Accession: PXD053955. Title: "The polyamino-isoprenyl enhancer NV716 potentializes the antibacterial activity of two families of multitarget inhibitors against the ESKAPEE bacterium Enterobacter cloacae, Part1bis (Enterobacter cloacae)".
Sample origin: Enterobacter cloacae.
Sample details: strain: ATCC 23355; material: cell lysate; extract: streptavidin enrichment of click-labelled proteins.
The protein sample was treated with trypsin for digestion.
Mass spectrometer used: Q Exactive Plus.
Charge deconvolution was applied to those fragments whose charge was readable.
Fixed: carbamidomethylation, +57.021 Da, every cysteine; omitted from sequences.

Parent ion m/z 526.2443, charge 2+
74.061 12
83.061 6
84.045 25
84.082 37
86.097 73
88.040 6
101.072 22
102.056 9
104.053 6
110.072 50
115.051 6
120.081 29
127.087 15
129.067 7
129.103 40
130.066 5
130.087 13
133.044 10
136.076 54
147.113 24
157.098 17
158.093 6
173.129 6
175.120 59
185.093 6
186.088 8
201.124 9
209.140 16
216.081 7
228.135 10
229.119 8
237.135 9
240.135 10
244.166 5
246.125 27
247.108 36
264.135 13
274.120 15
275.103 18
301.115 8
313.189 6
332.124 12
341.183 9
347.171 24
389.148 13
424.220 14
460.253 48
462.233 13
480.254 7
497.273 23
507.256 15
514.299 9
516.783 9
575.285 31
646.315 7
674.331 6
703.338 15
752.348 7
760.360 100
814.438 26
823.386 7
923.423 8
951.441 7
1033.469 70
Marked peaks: 760.36: y8, 86.10: L/I immonium, 175.12: y1, 136.08: Y immonium, 460.25: y4, 575.29: y5, 84.05: Q-NH3 immonium, 347.17: y3, 101.07: a1, 275.10: b2-NH3, 703.34: y7, 274.12: b2-H2O, 264.14: a2, 389.15: b4-NH3, 332.12: b3-NH3, 201.12: internal DL-CO, 301.12: internal GGAD, 186.09: internal GGA, 229.12: internal DL, 923.42: y9, 646.32: y6, 129.07: internal GA, 88.04: D immonium, 115.05: internal GG, 158.09: y1-NH3
First choice: QYGGADLGDR
Assignment confidence: firm
PTMs: none | Formula: C43H66N14O17 | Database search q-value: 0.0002 | Observed mass: 1050.474 Da